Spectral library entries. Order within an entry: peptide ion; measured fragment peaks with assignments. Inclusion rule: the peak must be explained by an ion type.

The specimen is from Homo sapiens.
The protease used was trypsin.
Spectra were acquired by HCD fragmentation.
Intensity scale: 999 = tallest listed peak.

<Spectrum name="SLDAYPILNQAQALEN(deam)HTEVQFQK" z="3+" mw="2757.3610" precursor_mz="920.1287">
<m_z>201.124 211.144 316.150 359.193 369.178 387.188 422.241 504.245 532.243 550.301 649.374 778.403 822.410 879.454 943.454 1000.001 1016.517 1096.562 1105.069 1131.542 1186.608 1260.586 1373.665 1444.714 1555.737 1572.782 1643.801</m_z>
<RelativeIntensity>316 176 745 103 144 479 141 84 97 138 110 91 99 102 162 239 156 252 999 184 154 186 173 227 99 133 173</RelativeIntensity>
<ion>"b2" "PI internal" "b3" "a4" "b4-H2O" "b4" "y3" "EVQF internal" "b5-H2O" "y4" "y5" "y6" "y14^2+" "y7" "y16^2+" "y17^2+" "y8" "y19-NH3^2+" "y19^2+" "y9" "b11" "y10" "y11" "y12" "y13-NH3" "y13" "y14"</ion>
</Spectrum>
Certainty: 0.99

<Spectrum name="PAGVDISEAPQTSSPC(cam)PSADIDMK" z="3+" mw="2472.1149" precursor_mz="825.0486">
<m_z>101.071 129.102 130.086 147.113 169.098 185.092 226.119 230.096 258.089 278.154 297.192 309.156 325.187 327.166 371.157 422.203 440.214 553.299 567.251 610.768 628.236 769.373 822.400 840.409 876.413 1036.435 1065.519 1133.498 1220.532 1307.569</m_z>
<RelativeIntensity>105 223 123 196 140 123 542 181 422 226 102 184 150 154 117 103 333 198 338 87 95 214 141 751 919 122 131 999 211 140</RelativeIntensity>
<ion>"immonium Q" "y1-H2O" "y1-NH3" "y1" "b2" "SP internal" "b3" "PC(cam)-CO internal" "PC(cam) internal" "y2" "a4" "PQT-H2O internal" "b4" "PQT internal" "PSAD internal" "b5-H2O" "b5" "b6" "y10^2+" "y11^2+" "PC(cam)PSAD internal" "b8" "b9-H2O" "b9" "y8" "y9" "b11" "y10" "y11" "y12"</ion>
</Spectrum>
Certainty: 0.99

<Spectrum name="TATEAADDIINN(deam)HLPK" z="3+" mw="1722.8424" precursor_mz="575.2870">
<m_z>102.055 110.071 129.102 130.086 145.097 147.112 173.092 199.180 201.123 203.102 213.087 226.155 227.175 229.117 231.097 244.165 251.150 256.128 284.122 302.097 302.134 357.250 367.132 373.134 418.733 480.219 494.307 527.241 609.336 723.376 757.297 775.307 836.465 870.380 1179.586</m_z>
<RelativeIntensity>100 219 420 87 999 186 634 216 122 232 77 91 62 69 316 567 98 84 68 102 213 136 66 127 65 203 224 67 144 391 148 60 279 84 63</RelativeIntensity>
<ion>"immonium E" "immonium H" "y1-H2O" "y1-NH3" "a2" "y1" "b2" "II-CO internal" "DI-CO internal" "TE-CO internal" "TE-H2O internal" "y2-H2O" "II internal" "DI internal" "TE internal" "y2" "HL internal" "b3-H2O" "ATE-H2O internal" "ADD internal" "ATE internal" "y3" "NN(deam)H internal" "AADD internal" "y7^2+" "INN(deam)H internal" "y4" "b6-H2O" "y5" "y6" "b8-H2O" "b8" "y7" "b9-H2O" "y10"</ion>
</Spectrum>
Certainty: 0.95

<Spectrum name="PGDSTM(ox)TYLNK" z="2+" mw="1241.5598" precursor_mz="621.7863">
<m_z>129.102 130.086 136.076 147.112 155.081 243.145 244.129 261.154 270.108 374.238 537.302 589.788 612.784 613.276 706.270 822.433 869.339 886.432 973.457 982.419 1024.496 1081.508 1145.512</m_z>
<RelativeIntensity>853 123 88 523 472 105 159 675 973 422 219 999 169 164 162 159 162 168 528 416 150 420 721</RelativeIntensity>
<ion>"y1-H2O" "y1-NH3" "immonium Y" "y1" "b2" "y2-H2O" "y2-NH3" "y2" "b3" "y3" "y4" "precursor-CH4SO^2+" "precursor-H2O^2+" "precursor-NH3^2+" "b7" "y7-CH4SO" "b8" "y7" "y8" "b9" "y9-CH4SO" "y10-CH4SO" "y10"</ion>
</Spectrum>
Certainty: 0.99